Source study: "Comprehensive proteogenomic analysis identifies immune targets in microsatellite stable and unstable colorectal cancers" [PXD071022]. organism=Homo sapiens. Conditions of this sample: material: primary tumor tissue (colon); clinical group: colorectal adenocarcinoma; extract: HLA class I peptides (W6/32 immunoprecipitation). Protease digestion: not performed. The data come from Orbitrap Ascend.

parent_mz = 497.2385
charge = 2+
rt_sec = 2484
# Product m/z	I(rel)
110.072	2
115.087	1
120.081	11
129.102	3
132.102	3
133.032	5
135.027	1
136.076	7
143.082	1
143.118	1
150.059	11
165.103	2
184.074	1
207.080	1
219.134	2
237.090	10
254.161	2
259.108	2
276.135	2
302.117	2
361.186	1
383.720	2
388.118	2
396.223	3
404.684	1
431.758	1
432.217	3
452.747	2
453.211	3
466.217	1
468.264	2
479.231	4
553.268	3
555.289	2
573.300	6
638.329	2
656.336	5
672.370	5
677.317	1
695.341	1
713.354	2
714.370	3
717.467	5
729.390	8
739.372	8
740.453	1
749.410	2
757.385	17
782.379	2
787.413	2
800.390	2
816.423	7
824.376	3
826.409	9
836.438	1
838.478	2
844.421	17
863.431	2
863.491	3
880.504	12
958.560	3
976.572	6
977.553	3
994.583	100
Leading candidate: [-17.0265]-QIRSSTTSM (0.99)
Modified residues: cyclisation to pyroglutamate on the N-terminus
Formula: C39H68N12O16S
Explained intensity: 28%
Bond coverage: 4 of 8
Source protein: 26S proteasome non-ATPase regulatory subunit 2 (PSMD2, Q13200)
Taxon: Homo sapiens
Neutral mass: 992.462 Da
Stretches of unproven order: Q1-S5
Identified fragments: 150.059 -> y1+ | 237.090 -> y2+ | 555.289 -> b5+ | 638.329 -> b6-H2O+ | 656.336 -> b6+ | 729.390 -> a7+ | 739.372 -> b7-H2O+ | 757.385 -> b7+ | 816.423 -> a8+ | 826.409 -> b8-H2O+ | 844.421 -> b8+